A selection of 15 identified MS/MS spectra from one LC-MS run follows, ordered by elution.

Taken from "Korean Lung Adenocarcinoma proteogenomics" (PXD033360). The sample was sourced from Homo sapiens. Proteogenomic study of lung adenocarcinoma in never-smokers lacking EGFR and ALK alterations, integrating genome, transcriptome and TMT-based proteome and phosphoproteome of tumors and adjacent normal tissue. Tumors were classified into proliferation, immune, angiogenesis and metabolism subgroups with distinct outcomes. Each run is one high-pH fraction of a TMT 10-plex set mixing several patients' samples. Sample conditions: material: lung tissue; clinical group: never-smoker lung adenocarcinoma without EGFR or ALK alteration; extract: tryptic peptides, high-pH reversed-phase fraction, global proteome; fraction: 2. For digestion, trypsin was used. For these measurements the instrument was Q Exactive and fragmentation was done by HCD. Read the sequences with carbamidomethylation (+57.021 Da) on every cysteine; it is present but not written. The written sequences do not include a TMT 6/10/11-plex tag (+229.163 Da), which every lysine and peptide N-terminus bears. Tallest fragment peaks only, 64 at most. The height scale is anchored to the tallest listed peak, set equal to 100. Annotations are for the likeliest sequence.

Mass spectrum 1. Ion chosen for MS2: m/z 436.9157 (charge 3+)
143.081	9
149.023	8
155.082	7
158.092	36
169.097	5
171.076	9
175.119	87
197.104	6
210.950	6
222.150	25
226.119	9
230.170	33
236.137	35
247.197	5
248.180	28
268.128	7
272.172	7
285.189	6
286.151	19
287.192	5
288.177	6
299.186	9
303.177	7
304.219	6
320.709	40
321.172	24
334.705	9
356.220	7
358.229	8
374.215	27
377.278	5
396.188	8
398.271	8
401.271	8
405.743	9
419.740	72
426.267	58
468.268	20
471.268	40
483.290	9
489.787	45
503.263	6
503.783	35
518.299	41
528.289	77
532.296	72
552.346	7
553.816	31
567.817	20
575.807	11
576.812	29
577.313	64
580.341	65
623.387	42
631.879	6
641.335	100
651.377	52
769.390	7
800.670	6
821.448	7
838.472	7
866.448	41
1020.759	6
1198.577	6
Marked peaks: 175.119 y1 +R | 303.177 y3 +GA | 374.215 y4 +A | 471.268 y5 +P | 236.137 y5++ | 528.289 y6 +G | 641.335 y7 +P(ox) | 321.172 y7++ | 769.390 y9 +GA | 866.448 y10 +P | 287.192 b1 +G | 222.150 b2++ +R | 299.186 b4++ +PG | 334.705 b5++ +A | 838.472 b7 +P(ox)G | 419.740 b7++ | 468.268 b8++ +P | 503.783 b9++ +A | 532.296 b10++ +G | 567.817 b11++ +A | 158.092 y1-NH3 | 286.151 y3-NH3 | 503.263 y11-NH3++ | 426.267 b2-NH3 | 580.341 b4-NH3 | 651.377 b5-NH3 | 821.448 b7-NH3 | 143.081 internal P(ox)G-CO | 155.082 internal PG | 169.097 internal PA | 171.076 internal P(ox)G | 226.119 internal PGA | 268.128 internal P(ox)GP | 396.188 internal PGAP(ox)G | 230.170 cleaved tag
Peptide candidates:
- GRPGAP(ox)GPAGAR - very likely
Share of listed intensity explained: 69%
Taxon: Homo sapiens
Order not fixed by the main ion series: none

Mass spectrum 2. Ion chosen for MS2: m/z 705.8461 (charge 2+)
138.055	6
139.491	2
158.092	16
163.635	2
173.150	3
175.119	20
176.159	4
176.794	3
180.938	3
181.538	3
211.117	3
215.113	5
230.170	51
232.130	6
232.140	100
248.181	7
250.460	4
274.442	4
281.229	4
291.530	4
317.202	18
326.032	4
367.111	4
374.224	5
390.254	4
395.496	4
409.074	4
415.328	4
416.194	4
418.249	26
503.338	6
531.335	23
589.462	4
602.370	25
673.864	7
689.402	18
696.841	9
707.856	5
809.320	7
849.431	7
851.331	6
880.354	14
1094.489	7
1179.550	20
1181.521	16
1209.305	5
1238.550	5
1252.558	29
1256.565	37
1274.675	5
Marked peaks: 175.119 y1 +R | 232.140 y2 +G | 809.320 y7 | 880.354 y8 +A | 1094.489 y10 +TI | 317.202 b1 +S | 418.249 b2 +T | 531.335 b3 +I | 602.370 b4 +A | 689.402 b5 +S | 849.431 b6 +C | 1179.550 b9 +SQD | 158.092 y1-NH3 | 215.113 y2-NH3 | 390.254 a2 | 503.338 a3 | 696.841 parent-H2O++ | 230.170 cleaved tag
Peptide candidates:
- STIASCSQDGR - near certain
Share of listed intensity explained: 65%
Taxon: Homo sapiens
Order not fixed by the main ion series: S7-D9

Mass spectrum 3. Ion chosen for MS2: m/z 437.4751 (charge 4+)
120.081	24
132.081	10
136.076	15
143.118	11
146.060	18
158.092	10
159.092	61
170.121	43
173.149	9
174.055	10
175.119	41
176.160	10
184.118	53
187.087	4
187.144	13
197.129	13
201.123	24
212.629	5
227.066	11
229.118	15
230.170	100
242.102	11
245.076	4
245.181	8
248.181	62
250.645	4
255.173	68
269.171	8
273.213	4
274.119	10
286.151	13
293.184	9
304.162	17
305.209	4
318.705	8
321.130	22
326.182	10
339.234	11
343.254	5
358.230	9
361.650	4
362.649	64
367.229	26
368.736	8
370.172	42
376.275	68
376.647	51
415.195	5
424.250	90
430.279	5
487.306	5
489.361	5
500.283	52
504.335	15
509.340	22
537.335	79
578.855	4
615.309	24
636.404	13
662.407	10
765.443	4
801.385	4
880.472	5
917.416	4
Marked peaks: 175.119 y1 +R | 304.162 y2 +E | 367.229 b1 +H | 184.118 b1++ | 424.250 b2 +G | 212.629 b2++ | 537.335 b3 +I | 269.171 b3++ | 636.404 b4 +V | 318.705 b4++ | 765.443 b5 +E | 880.472 b6 +D | 158.092 y1-NH3 | 286.151 y2-H2O | 500.283 y4-CH4SO | 615.309 y5-CH4SO | 801.385 y6-CH4SO | 339.234 a1 | 509.340 a3 | 415.195 internal WDL | 159.092 immonium W | 230.170 cleaved tag
Peptide candidates:
- HGIVEDWDLM(ox)ER via the M+2 peak - very likely
Share of listed intensity explained: 47%
Taxon: Homo sapiens
Order not fixed by the main ion series: W7-M10

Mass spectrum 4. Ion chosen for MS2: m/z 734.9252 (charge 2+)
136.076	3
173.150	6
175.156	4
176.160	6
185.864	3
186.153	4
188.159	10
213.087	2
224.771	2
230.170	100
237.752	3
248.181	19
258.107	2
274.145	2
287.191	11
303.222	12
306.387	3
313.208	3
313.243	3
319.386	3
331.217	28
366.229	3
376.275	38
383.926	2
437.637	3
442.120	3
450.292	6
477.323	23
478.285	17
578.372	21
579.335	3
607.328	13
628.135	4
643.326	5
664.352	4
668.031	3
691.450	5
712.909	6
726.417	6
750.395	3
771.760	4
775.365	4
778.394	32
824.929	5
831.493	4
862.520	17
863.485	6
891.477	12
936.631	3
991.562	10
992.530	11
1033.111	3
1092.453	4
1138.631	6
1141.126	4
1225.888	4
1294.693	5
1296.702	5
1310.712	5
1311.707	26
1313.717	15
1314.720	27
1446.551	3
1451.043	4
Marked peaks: 376.275 y1 +K | 477.323 y2 +T | 578.372 y3 +T | 691.450 y4 +L | 862.520 y6 +GN | 991.562 y7 +E | 1138.631 y8 +F | 331.217 b1 +T | 478.285 b2 +F | 607.328 b3 +E | 664.352 b4 +G | 778.394 b5 +N | 891.477 b6 +L | 992.530 b7 +T | 303.222 a1 | 450.292 a2 | 579.335 a3 | 750.395 a5 | 863.485 a6 | 726.417 parent-NH3++ | 230.170 cleaved tag
Peptide candidates:
- TFEGNLTTK - near certain
Share of listed intensity explained: 61%
Taxon: Homo sapiens
Order not fixed by the main ion series: none

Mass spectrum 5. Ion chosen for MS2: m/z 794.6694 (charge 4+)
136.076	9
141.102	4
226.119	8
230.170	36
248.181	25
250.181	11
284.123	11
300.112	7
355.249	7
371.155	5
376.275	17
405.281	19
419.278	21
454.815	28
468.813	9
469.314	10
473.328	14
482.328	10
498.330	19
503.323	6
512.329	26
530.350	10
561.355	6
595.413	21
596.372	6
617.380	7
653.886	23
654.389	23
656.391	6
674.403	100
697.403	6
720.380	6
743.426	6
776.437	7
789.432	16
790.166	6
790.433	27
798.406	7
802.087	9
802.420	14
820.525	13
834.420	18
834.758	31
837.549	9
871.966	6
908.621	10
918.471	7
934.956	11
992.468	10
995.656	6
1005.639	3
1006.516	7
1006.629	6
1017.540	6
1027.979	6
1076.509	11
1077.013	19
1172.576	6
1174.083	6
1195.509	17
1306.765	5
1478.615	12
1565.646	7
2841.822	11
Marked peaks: 376.275 y1 +K | 473.328 y2 +P | 530.350 y3 +G | 617.380 y4 +S | 674.403 y5 +G | 789.432 y6 +N(deam) | 918.471 y7 +E | 1017.540 y8 +V | 798.406 y12++ | 934.956 y15++ +SGE | 992.468 y16++ +D | 1027.979 y17++ +A | 1076.509 y18++ +P | 250.181 b2++ +LR | 355.249 b4++ +LP | 837.549 b5 +Q | 419.278 b5++ | 468.813 b6++ +V | 512.329 b7++ +S | 596.372 b9++ +PA | 1306.765 b10 +D | 653.886 b10++ | 697.403 b11++ +S | 790.433 b13++ +GE | 871.966 b14++ +Y | 834.420 b20+++ | 656.391 y5-H2O | 482.328 b2-NH3 | 595.413 b3-NH3 | 820.525 b5-NH3 | 1005.639 b7-H2O | 1006.629 b7-NH3 | 503.323 b7-H2O++ | 790.166 parent-NH3++++ | 226.119 internal PQ | 284.123 internal PAD | 371.155 internal SPAD | 136.076 immonium Y | 230.170 cleaved tag | 469.314 b6++ iso1 | 654.389 b10++ iso1 | 834.758 b20+++ iso1 | 1077.013 y18++ iso1
Peptide candidates:
- LRLPQVSPADSGEYVCRVEN(deam)GSGPK via the M+1 peak - very likely
Share of listed intensity explained: 73%
Taxon: Homo sapiens
Order not fixed by the main ion series: L1-R2, L3-P4, G12-E13, V15-R17

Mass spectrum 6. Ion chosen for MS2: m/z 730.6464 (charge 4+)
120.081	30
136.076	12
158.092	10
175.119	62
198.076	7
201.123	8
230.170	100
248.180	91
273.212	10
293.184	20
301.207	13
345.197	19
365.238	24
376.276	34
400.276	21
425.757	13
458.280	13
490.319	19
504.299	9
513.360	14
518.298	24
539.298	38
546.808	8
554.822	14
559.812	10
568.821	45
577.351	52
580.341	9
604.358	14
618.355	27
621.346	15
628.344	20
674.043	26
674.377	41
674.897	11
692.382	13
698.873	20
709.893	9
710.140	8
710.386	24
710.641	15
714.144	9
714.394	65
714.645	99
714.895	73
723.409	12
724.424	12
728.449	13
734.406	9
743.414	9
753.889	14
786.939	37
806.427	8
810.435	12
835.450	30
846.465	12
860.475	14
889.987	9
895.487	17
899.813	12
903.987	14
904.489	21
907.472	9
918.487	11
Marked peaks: 376.276 y1 +K | 490.319 y2 +N | 577.351 y3 +S | 724.424 y4 +F | 301.207 b1 +A | 400.276 b2 +V | 513.360 b3 +I | 728.449 b5 +SQ | 580.341 b8++ +FQR | 786.939 b12++ | 860.475 b13++ +F | 903.987 b14++ +S | 835.450 y5-NH3 | 714.394 b11-NH3++ | 273.212 a1 | 120.081 immonium F | 230.170 cleaved tag | 714.895 b11-NH3++ iso1 | 904.489 b14++ iso1
Peptide candidates:
- AVISQFQRPSTQFSLM(ox)QFSNK via the M+1 peak - near certain
Share of listed intensity explained: 39%
Taxon: Homo sapiens
Order not fixed by the main ion series: S4-Q5, F6-R8, P9-Q12, L15-Q17

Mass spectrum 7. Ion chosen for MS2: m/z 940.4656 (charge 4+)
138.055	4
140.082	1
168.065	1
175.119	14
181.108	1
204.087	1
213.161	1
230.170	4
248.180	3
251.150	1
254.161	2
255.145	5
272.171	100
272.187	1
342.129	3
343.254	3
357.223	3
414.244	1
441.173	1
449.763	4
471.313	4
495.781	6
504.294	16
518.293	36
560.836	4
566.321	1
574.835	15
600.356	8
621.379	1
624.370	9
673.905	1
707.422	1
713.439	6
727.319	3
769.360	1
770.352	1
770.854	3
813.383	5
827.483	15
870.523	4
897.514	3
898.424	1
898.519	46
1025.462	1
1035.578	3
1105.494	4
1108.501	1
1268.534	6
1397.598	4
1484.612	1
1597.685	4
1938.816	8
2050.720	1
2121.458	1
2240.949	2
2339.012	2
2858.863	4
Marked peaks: 175.119 y1 +R | 272.171 y2 +P | 813.383 y7 | 1025.462 y9 +PD | 770.352 y13++ | 1105.494 y19++ | 343.254 b1 +L | 471.313 b2 +Q | 600.356 b3 +E | 713.439 b4 +L | 827.483 b5 +N | 898.519 b6 +A | 1035.578 b7 +H | 518.293 b7++ | 574.835 b8++ +I | 624.370 b9++ +V | 673.905 b10++ +V | 254.161 y2-H2O | 255.145 y2-NH3 | 1108.501 y10-H2O | 566.321 b8-NH3++ | 870.523 a6 | 213.161 internal IV | 251.150 internal HI | 342.129 internal DPE | 441.173 internal PNND | 230.170 cleaved tag | 770.854 y13++ iso1
Peptide candidates:
- LQELNAHIVVSDPEDITDCPRTPDTPNNDPR via the M+1 peak - near certain
Share of listed intensity explained: 77%
Taxon: Homo sapiens
Order not fixed by the main ion series: S11-D12, P13-D18, C19-T22, P23-D24, T25-D29

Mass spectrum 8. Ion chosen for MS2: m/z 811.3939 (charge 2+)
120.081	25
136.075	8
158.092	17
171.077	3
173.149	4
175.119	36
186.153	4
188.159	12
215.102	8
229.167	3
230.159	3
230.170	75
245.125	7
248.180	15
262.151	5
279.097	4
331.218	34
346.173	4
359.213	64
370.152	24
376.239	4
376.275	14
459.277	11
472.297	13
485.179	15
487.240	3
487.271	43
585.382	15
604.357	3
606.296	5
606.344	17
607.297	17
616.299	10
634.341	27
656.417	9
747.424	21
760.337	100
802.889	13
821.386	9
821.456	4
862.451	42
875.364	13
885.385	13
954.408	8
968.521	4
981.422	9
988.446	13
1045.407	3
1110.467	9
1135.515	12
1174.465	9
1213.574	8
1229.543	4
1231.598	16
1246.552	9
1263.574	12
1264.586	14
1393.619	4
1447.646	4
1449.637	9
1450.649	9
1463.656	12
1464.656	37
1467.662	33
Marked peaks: 175.119 y1 +R | 262.151 y2 +S | 606.296 y5 +GWT | 760.337 y7 +GD(-h2o) | 875.364 y8 +D | 988.446 y9 +L | 1135.515 y10 +F | 1263.574 y11 +Q | 359.213 b1 +E | 487.271 b2 +Q | 634.341 b3 +F | 747.424 b4 +L | 862.451 b5 +D | 158.092 y1-NH3 | 245.125 y2-NH3 | 346.173 y3-NH3 | 1246.552 y11-NH3 | 331.218 a1 | 459.277 a2 | 606.344 a3 | 120.081 immonium F | 230.170 cleaved tag | 1264.586 y11 iso1
Peptide candidates:
- EQFLDGD(-h2o)GWTSR - very likely
Share of listed intensity explained: 60%
Taxon: Homo sapiens
Order not fixed by the main ion series: G6-D7, G8-T10

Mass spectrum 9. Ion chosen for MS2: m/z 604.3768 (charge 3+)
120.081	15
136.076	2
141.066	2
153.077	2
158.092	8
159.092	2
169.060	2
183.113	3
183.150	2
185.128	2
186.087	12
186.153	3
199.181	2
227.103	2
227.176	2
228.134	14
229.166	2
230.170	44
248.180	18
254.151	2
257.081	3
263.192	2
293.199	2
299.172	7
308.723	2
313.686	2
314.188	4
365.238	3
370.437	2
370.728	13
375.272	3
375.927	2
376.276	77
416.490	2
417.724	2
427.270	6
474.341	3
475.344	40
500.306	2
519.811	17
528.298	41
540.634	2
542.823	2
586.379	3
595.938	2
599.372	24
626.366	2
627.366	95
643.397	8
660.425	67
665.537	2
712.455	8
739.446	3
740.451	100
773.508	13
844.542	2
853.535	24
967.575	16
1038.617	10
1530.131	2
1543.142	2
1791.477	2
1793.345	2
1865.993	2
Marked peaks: 376.276 y1 +K | 475.344 y2 +V | 660.425 y4 +GQ | 773.508 y5 +L | 844.542 y6 +A | 528.298 b3 +PSN | 627.366 b4 +V | 740.451 b5 +L | 853.535 b6 +I | 967.575 b7 +N | 1038.617 b8 +A | 586.379 y3-NH3 | 643.397 y4-NH3 | 500.306 a3 | 599.372 a4 | 712.455 a5 | 158.092 internal NA-CO | 185.128 internal AL | 186.087 internal NA | 199.181 internal LI-CO | 227.176 internal LI | 228.134 internal IN | 299.172 internal INA | 230.170 cleaved tag
Peptide candidates:
- PSNVLINALGQVK - near certain
Share of listed intensity explained: 81%
Taxon: Homo sapiens
Order not fixed by the main ion series: P1-N3, G10-Q11

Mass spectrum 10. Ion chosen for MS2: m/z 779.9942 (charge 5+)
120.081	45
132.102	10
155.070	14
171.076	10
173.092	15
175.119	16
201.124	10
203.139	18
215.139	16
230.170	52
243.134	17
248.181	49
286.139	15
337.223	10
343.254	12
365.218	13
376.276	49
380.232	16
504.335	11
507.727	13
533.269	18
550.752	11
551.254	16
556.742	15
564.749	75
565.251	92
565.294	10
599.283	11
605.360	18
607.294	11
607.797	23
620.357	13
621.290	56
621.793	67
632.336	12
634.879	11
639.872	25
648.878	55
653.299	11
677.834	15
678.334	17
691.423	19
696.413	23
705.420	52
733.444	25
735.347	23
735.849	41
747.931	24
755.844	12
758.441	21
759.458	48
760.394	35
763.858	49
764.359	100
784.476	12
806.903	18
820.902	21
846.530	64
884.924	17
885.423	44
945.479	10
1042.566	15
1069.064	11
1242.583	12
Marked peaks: 175.119 y1 +R | 533.269 y5 | 632.336 y6 +V | 760.394 y8 +GA | 945.479 y10 +GQ | 343.254 b1 +L | 605.360 b10++ | 648.878 b11++ +S | 705.420 b12++ +I | 639.872 b11-H2O++ | 696.413 b12-H2O++ | 120.081 immonium F | 230.170 cleaved tag
Peptide candidates:
- LLRDAPSGIGSIFLSASELEDGSEEM(ox)GQGAVSSSPR via the M+1 peak - very likely
Share of listed intensity explained: 22%
Taxon: Homo sapiens
Order not fixed by the main ion series: L2-G10, F13-M26, G27-Q28, G29-A30, S32-P35

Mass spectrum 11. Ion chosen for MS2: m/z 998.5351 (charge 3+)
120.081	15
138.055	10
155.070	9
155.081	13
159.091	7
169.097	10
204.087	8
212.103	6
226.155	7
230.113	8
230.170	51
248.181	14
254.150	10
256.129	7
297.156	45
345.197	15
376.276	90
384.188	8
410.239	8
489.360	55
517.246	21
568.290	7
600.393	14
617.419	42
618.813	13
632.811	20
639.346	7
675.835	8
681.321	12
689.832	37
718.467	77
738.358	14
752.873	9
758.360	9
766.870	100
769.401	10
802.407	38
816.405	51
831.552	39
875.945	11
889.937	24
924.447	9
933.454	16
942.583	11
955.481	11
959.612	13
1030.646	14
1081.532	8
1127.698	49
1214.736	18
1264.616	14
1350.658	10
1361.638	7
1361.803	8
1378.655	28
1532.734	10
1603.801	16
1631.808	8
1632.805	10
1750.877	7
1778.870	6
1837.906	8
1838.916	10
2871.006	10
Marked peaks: 376.276 y1 +K | 489.360 y2 +I | 617.419 y3 +Q | 718.467 y4 +T | 831.552 y5 +L | 959.612 y6 +Q | 1030.646 y7 +A | 1127.698 y8 +P | 1214.736 y9 +S | 1361.803 y10 +F | 345.197 b1 +D | 517.246 b3 +GD | 568.290 b7++ | 1264.616 b8 +E | 632.811 b8++ | 1378.655 b9 +N | 689.832 b9++ | 738.358 b10++ +P | 1532.734 b11 +G | 766.870 b11++ | 1631.808 b12 +V | 816.405 b12++ | 1778.870 b13 +F | 889.937 b13++ | 933.454 b14++ +S | 1081.532 b17++ +PAQ | 600.393 y3-NH3 | 942.583 y6-NH3 | 769.401 b5-NH3 | 955.481 b6-NH3 | 1361.638 b9-NH3 | 681.321 b9-NH3++ | 758.360 b11-NH3++ | 924.447 b14-H2O++ | 1350.658 a9 | 1603.801 a12 | 1750.877 a13 | 155.081 internal PG | 169.097 internal PA | 212.103 internal NP | 230.113 internal TQ | 254.150 internal PGV | 256.129 internal SPA | 297.156 internal PAQ | 384.188 internal SPAQ | 410.239 internal PAQL | 639.346 internal PAQLTQ | 120.081 immonium F | 159.091 immonium W | 230.170 cleaved tag | 1632.805 b12 iso1
Peptide candidates:
- DGDRLWYENPGVFSPAQLTQIK via the M+1 peak - near certain
Share of listed intensity explained: 88%
Taxon: Homo sapiens
Order not fixed by the main ion series: G2-D3, R4-Y7

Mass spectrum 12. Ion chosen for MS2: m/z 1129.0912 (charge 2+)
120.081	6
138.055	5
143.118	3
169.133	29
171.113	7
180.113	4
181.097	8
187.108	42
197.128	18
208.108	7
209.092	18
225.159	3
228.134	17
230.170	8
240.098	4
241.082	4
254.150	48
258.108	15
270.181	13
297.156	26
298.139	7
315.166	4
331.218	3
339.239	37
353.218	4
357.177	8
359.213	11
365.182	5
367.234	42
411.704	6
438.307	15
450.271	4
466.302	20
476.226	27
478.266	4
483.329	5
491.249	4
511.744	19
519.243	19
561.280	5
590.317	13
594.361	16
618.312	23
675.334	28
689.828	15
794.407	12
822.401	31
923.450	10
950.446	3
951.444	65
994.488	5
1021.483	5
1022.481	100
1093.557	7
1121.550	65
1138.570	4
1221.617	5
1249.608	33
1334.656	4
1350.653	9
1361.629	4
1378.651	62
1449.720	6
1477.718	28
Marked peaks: 187.108 y2 +PA | 315.166 y3 +Q | 359.213 b1 +E | 519.243 b2 +C | 618.312 b3 +V | 675.334 b4 +G | 822.401 b5 +F | 951.444 b6 +E | 1022.481 b7 +A | 1121.550 b8 +V | 1249.608 b9 +Q | 1378.651 b10 +E | 1477.718 b11 +V | 297.156 y3-H2O | 298.139 y3-NH3 | 1361.629 b10-NH3 | 331.218 a1 | 491.249 a2 | 590.317 a3 | 794.407 a5 | 923.450 a6 | 994.488 a7 | 1093.557 a8 | 1221.617 a9 | 1350.653 a10 | 1449.720 a11 | 143.118 internal AV-CO | 169.133 internal VP-CO | 171.113 internal AV | 197.128 internal VP | 228.134 internal VQ | 240.098 internal QE-H2O | 254.150 internal PVG | 258.108 internal QE | 270.181 internal VGL | 353.218 internal VPVG | 357.177 internal VQE | 367.234 internal PVGL | 466.302 internal PVGLV | 594.361 internal PVGLVQ | 120.081 immonium F | 230.170 cleaved tag
Peptide candidates:
- ECVGFEAVQEVPVGLVQPA - near certain
Share of listed intensity explained: 81%
Order not fixed by the main ion series: P12-V16, P18-A19

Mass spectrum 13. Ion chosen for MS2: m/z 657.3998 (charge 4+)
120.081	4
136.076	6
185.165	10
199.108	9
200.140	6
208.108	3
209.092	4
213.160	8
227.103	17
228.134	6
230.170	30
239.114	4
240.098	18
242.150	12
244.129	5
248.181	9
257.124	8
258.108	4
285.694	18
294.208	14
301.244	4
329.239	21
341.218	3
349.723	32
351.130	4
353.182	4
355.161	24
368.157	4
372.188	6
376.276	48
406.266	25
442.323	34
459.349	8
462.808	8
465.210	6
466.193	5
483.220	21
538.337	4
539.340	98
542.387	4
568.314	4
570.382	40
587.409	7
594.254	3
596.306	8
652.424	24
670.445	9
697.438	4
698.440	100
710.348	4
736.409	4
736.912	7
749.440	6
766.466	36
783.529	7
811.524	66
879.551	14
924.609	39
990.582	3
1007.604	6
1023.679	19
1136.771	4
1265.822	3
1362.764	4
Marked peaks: 376.276 y1 +K | 539.340 y2 +Y | 652.424 y3 +I | 766.466 y4 +N | 879.551 y5 +L | 1007.604 y6 +Q | 329.239 b1 +V | 442.323 b2 +L | 570.382 b3 +Q | 698.440 b4 +Q | 811.524 b5 +L | 924.609 b6 +L | 1023.679 b7 +V | 1136.771 b8 +L | 749.440 y4-NH3 | 990.582 y6-NH3 | 736.409 y10-H2O++ | 301.244 a1 | 542.387 a3 | 670.445 a4 | 783.529 a5 | 185.165 internal LV-CO | 199.108 internal PE-CO | 200.140 internal LN-CO | 209.092 internal PE-H2O | 213.160 internal LV | 227.103 internal PE | 228.134 internal LN | 240.098 internal EQ-H2O | 242.150 internal LQ | 257.124 internal QQ | 258.108 internal EQ | 341.218 internal VLQ | 355.161 internal QPE | 483.220 internal QPEQ | 596.306 internal PEQQL | 710.348 internal PEQQLN | 136.076 immonium Y | 230.170 cleaved tag | 736.912 y10-H2O++ iso1
Peptide candidates:
- VLQQLLVLQPEQQLNIYK via the M+1 peak - near certain
Share of listed intensity explained: 81%
Taxon: Homo sapiens
Order not fixed by the main ion series: Q9-Q12

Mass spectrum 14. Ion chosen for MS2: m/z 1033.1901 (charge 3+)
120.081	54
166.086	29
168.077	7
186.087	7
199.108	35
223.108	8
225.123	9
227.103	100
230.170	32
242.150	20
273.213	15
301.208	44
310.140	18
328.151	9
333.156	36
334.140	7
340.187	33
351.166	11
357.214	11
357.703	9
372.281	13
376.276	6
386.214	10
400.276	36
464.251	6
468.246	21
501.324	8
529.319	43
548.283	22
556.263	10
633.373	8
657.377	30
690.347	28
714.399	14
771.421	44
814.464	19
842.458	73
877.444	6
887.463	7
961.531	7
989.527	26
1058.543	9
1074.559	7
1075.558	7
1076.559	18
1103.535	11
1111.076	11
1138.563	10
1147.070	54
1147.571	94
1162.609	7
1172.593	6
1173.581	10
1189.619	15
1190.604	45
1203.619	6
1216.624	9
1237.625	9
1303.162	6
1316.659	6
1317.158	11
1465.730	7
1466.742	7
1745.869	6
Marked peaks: 166.086 y1 +F | 223.108 y2 +G | 351.166 y3 +Q | 464.251 y4 +L | 690.347 y6 +PE | 1074.559 y9 +RDI | 1237.625 y10 +Y | 1465.730 y12 +DL | 301.208 b1 +A | 400.276 b2 +V | 529.319 b3 +E | 657.377 b4 +Q | 714.399 b5 +G | 771.421 b6 +G | 842.458 b7 +A | 989.527 b8 +F | 1076.559 b9 +S | 1190.604 b10 +N | 1745.869 b15 | 1147.070 b19++ | 1203.619 b20++ +I | 1316.659 b22++ +PE | 333.156 y3-H2O | 334.140 y3-NH3 | 1058.543 b9-H2O | 1172.593 b10-H2O | 1173.581 b10-NH3 | 1138.563 b19-NH3++ | 273.213 a1 | 372.281 a2 | 501.324 a3 | 814.464 a7 | 961.531 a8 | 1162.609 a10 | 186.087 internal QG | 199.108 internal PE-CO | 227.103 internal PE | 242.150 internal LQ | 310.140 internal PET-H2O | 328.151 internal PET | 340.187 internal IPE | 468.246 internal PELQ | 548.283 internal DLYR | 556.263 internal PETLD | 120.081 immonium F | 230.170 cleaved tag | 1075.558 y9 iso1 | 1147.571 b19++ iso1 | 1317.158 b22++ iso1 | 1466.742 y12 iso1
Peptide candidates:
- AVEQGGAFSNPETLDLYRDIPELQGF via the M+2 peak - near certain
Share of listed intensity explained: 90%
Taxon: Homo sapiens
Order not fixed by the main ion series: P11-L14, R18-D19, P21-E22

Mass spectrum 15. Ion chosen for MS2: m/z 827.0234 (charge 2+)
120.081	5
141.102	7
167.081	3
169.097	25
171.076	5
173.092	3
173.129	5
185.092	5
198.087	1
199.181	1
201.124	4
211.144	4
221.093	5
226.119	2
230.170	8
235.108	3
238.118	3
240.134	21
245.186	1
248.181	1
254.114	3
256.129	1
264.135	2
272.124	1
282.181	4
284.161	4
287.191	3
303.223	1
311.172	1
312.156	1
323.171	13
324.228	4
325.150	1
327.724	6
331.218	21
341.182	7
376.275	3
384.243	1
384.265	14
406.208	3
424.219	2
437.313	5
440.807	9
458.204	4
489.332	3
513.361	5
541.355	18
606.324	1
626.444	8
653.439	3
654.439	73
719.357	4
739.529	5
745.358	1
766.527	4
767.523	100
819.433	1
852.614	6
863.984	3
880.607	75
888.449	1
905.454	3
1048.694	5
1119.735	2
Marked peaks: 245.186 y2 +LI | 331.218 b1 +T | 541.355 b3 +PI | 654.439 b4 +I | 767.523 b5 +I | 880.607 b6 +I | 1048.694 b8 +PA | 1119.735 b9 +A | 303.223 a1 | 513.361 a3 | 626.444 a4 | 739.529 a5 | 852.614 a6 | 141.102 internal PA-CO | 169.097 internal PA | 173.092 internal AT | 173.129 internal SL-CO | 201.124 internal SL | 211.144 internal PI | 240.134 internal PAA | 282.181 internal IPA | 324.228 internal PII | 341.182 internal PAAT | 437.313 internal PIII | 230.170 cleaved tag
Peptide candidates:
- TPIIIIPAATTSLI - near certain
Share of listed intensity explained: 76%
Taxon: Homo sapiens
Order not fixed by the main ion series: P2-I3, P7-A8, T10-S12